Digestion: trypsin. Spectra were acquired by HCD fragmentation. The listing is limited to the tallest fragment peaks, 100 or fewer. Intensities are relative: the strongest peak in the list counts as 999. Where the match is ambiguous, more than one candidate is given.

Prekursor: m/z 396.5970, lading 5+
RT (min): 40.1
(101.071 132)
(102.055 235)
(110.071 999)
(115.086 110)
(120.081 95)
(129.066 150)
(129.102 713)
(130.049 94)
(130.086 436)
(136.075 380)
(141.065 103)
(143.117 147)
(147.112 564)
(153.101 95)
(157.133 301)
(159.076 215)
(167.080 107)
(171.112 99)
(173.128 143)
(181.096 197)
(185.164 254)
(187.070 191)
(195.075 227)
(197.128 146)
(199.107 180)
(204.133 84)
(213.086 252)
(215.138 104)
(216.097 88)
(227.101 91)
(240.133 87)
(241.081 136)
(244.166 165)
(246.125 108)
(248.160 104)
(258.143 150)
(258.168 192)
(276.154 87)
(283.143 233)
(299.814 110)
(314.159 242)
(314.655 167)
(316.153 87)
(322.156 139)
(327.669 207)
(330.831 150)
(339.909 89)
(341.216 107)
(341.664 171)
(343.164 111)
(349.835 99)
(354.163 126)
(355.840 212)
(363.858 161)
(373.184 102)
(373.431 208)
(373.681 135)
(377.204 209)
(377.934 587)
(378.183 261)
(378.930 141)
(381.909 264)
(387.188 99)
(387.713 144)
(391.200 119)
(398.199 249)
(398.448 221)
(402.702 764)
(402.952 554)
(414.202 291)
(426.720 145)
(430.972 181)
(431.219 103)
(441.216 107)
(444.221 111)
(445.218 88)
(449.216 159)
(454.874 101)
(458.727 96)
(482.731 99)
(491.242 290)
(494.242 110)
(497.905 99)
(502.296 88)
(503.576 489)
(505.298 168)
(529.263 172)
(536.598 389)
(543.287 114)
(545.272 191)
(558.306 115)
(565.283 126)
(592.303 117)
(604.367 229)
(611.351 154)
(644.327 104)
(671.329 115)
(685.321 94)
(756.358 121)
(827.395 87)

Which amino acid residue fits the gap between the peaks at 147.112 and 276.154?
Peak-to-peak difference 129.042; matches glutamate (E), residue mass 129.043.

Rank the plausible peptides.
EELVARSETHAAGHSQEK
Certainty: near certain

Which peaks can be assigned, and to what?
{"147.112": "y(1)", "276.154": "y(2)", "491.242": "y(4)", "246.125": "y(4)(2+)", "314.655": "y(5)(2+)", "685.321": "y(6)", "343.164": "y(6)(2+)", "756.358": "y(7)", "827.395": "y(8)", "414.202": "y(8)(2+)", "482.731": "y(9)(2+)", "322.156": "y(9)(3+)", "355.840": "y(10)(3+)", "503.576": "y(14)(3+)", "536.598": "y(15)(3+)", "129.102": "y(1)-H2O", "130.086": "y(1)-NH3", "258.143": "y(2)-H2O", "387.188": "y(3)-NH3", "241.081": "b(2)-H2O", "354.163": "b(3)-H2O", "449.216": "b(8)-NH3(2+)", "102.055": "a(1)", "373.184": "RSE internal", "444.221": "ARSE internal", "101.071": "imm Q", "110.071": "imm H"}

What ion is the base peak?
For m/z 110.071, the assignment is imm H: the immonium ion of histidine.

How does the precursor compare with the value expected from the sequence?
Expected m/z 396.5974; deviation -0.9 ppm.

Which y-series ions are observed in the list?
y1, y2, y4, y5, y6, y7, y8, y9, y10, y14 and y15.

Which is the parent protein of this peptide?
Secretogranin-1 (CHGB, P05060), residues 211 to 228.